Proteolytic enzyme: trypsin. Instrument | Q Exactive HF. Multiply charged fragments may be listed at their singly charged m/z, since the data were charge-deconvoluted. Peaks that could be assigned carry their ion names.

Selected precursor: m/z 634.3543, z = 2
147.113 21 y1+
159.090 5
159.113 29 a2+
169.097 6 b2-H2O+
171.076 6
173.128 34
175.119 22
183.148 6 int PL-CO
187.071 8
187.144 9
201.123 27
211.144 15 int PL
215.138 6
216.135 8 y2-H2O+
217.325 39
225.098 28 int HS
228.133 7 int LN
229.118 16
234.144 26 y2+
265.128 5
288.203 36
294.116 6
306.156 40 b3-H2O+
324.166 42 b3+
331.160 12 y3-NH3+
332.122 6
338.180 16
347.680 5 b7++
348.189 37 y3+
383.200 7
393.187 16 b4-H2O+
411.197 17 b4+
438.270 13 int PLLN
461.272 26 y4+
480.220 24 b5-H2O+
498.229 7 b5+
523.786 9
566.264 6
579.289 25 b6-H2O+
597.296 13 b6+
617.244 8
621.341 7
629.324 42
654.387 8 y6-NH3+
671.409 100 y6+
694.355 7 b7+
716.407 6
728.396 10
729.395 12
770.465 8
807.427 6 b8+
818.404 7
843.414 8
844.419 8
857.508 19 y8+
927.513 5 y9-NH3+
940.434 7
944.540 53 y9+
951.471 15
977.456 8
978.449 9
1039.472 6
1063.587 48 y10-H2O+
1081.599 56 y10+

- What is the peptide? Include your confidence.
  {"SVHSSVPLLNSK": "99%"}

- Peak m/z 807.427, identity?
  Ion: b8+. m/z: 807.427. Corresponds to the first 8 residues (SVHSSVPL), charge 1+.

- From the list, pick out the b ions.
  b3, b4, b5, b6, b7 and b8.